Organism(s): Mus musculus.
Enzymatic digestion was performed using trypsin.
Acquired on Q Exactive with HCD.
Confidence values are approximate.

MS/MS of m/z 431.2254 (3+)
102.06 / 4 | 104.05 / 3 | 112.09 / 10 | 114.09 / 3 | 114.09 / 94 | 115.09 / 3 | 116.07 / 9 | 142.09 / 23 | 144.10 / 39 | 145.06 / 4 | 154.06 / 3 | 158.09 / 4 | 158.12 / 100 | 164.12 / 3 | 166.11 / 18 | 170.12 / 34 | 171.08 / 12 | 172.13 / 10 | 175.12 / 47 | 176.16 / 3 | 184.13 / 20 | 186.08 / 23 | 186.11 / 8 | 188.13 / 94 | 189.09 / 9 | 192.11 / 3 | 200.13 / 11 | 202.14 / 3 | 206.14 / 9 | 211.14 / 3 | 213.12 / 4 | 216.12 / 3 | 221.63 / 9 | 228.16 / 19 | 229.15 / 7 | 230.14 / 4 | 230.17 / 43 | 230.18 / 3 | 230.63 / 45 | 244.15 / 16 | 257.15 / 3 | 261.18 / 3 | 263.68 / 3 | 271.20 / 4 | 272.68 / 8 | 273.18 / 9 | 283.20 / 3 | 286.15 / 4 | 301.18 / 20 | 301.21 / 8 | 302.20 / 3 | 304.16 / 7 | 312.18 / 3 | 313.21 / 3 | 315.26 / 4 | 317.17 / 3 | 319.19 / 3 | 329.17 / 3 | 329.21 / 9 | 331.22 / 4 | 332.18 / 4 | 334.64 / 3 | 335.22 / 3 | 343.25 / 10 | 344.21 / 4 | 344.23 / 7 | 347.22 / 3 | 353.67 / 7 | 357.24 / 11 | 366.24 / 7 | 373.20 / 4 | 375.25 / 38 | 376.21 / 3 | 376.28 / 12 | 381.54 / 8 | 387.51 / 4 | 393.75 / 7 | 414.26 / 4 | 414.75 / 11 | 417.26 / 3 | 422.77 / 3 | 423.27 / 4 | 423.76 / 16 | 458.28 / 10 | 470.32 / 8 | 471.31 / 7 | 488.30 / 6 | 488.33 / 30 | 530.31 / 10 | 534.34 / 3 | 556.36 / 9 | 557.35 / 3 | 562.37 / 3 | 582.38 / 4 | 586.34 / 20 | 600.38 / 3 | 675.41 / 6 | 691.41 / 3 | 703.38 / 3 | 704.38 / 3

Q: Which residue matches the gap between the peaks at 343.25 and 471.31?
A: The match is glutamine (Q): gap 128.06, residue mass 128.06.

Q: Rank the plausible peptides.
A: (+229.16)-LQDMDERR
Assignment confidence: high

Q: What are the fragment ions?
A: y1+ at 175.12, y2+ at 331.22, y2++ at 166.11, y3++ at 230.63, y5++ at 353.67, b1+ at 343.25, b2+ at 471.31, b3+ at 586.34, y1-NH3+ at 158.09, y2-H2O+ at 313.21, y3-H2O++ at 221.63, a1+ at 315.26, imm(E) at 102.06, imm(M) at 104.05, imm(R-NH3) at 112.09, intact tag at 230.17

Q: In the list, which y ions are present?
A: y1, y2, y3 and y5.

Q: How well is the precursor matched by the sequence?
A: Calculated m/z: 431.2257; error: -0.7 ppm.

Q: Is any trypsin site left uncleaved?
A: Yes, 1; the enzyme did not cut after R7.

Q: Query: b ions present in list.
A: b1, b2 and b3.